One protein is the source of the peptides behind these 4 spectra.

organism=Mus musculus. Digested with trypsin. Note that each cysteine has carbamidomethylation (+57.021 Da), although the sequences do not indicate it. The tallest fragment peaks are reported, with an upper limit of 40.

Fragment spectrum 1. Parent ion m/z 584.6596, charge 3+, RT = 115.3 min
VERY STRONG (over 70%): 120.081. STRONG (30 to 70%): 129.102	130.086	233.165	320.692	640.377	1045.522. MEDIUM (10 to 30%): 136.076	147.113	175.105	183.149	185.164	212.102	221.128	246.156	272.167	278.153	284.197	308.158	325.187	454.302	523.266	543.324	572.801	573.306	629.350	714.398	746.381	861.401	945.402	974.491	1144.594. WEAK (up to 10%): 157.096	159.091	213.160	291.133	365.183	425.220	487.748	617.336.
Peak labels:
m/z 1045.52: y9
m/z 861.40: y7
m/z 573.31: y10^2+ isotope
m/z 284.20: int(LGL)
m/z 572.80: y10^2+
m/z 1144.59: y10
m/z 974.49: y8
m/z 714.40: y13^2+
m/z 523.27: y9^2+
m/z 308.16: b3-17
m/z 246.16: y2
m/z 746.38: y6
m/z 629.35: y11^2+
m/z 212.10: b2
m/z 325.19: b3
m/z 487.75: y8^2+
m/z 617.34: y5
m/z 365.18: b4-17
Best hit: NPLGLIVALDENKEAR, 99%

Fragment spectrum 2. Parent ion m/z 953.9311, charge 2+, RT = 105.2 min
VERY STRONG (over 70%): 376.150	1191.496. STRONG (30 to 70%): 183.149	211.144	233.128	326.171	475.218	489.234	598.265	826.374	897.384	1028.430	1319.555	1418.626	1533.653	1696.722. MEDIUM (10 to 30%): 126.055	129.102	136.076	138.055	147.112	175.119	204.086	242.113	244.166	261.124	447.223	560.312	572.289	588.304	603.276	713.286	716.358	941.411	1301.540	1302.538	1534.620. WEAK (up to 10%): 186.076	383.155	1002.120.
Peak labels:
m/z 376.15: int(PYD)
m/z 1191.50: y9
m/z 1028.43: y8
m/z 1319.56: y10
m/z 598.27: y4
m/z 183.15: a2
m/z 1533.65: y12
m/z 1418.63: y11
m/z 211.14: b2
m/z 475.22: int(PYDV)
m/z 826.37: y6
m/z 897.38: y14^2+
m/z 233.13: int(PY-28)
m/z 489.23: b4
m/z 1696.72: y13
m/z 136.08: immonium Y
m/z 1302.54: y10-17
m/z 175.12: y1
m/z 603.28: int(PYDVQ)
m/z 941.41: y7
m/z 261.12: int(PY)
m/z 713.29: y5
m/z 716.36: b6
m/z 588.30: b5
m/z 1301.54: y10-18
Best hit: IPYDVQYSDIDYMER, 99%

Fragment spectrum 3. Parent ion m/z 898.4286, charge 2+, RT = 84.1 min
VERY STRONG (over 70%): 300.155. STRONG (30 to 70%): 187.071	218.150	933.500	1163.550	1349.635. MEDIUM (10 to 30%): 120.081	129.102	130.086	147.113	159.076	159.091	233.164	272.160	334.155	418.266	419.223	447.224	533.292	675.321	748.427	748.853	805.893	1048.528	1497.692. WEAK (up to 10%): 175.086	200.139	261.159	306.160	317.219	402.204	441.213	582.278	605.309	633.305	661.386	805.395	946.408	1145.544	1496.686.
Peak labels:
m/z 300.16: b3
m/z 187.07: b2
m/z 1163.55: y11
m/z 218.15: y2
m/z 1349.64: y12
m/z 933.50: y9
m/z 129.10: y1-18
m/z 1048.53: y10
m/z 147.11: y1
m/z 120.08: immonium F
m/z 748.85: y13^2+
m/z 159.09: immonium W
m/z 675.32: y12^2+
m/z 447.22: b4
m/z 748.43: y7
m/z 272.16: a3
m/z 418.27: y4
m/z 533.29: y5
m/z 130.09: y1-17
m/z 233.16: int(LF-28)
m/z 805.89: y14^2+ isotope
m/z 334.16: int(FW)
m/z 159.08: a2
m/z 633.31: b5
m/z 306.16: int(FW-28)
m/z 805.40: y14^2+
m/z 317.22: y3
m/z 661.39: y6
m/z 200.14: y2-18
m/z 605.31: a5
m/z 582.28: y11^2+
m/z 261.16: int(LF)
m/z 1145.54: y11-18
Best hit: GELFWDDGQSKDTVAK, 99%

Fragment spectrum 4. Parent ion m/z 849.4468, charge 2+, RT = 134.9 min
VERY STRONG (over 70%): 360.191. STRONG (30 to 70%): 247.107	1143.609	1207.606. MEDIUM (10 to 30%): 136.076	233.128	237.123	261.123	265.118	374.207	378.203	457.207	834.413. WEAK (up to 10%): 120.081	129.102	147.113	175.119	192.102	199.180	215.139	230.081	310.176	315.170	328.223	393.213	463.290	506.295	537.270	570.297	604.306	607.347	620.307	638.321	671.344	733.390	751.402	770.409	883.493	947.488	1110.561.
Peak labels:
m/z 360.19: b3-18
m/z 247.11: b2-18
m/z 1143.61: y9-64
m/z 1207.61: y9
m/z 265.12: b2
m/z 136.08: immonium Y
m/z 378.20: b3
m/z 261.12: int(PY)
m/z 834.41: y6
m/z 374.21: int(LPY)
m/z 237.12: a2
m/z 233.13: int(PY-28)
m/z 457.21: y3
m/z 671.34: y5
m/z 215.14: int(TL)
m/z 570.30: y4
m/z 129.10: y1-18
m/z 947.49: y7
m/z 733.39: b6-18
m/z 770.41: y6-64
m/z 607.35: y5-64
m/z 638.32: int(PYLYT)
m/z 883.49: y7-64
m/z 328.22: int(TLL)
m/z 537.27: int(PYLY)
m/z 1110.56: y8
m/z 147.11: y1
m/z 506.30: y4-64
m/z 604.31: y9^2+
m/z 310.18: y2
m/z 751.40: b6
m/z 393.21: y3-64
Best hit: YTLLPYLYTLM[Oxidation]YK, 99%

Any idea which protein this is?
Sucrase-isomaltase, intestinal (Mgam, A0A571BF69).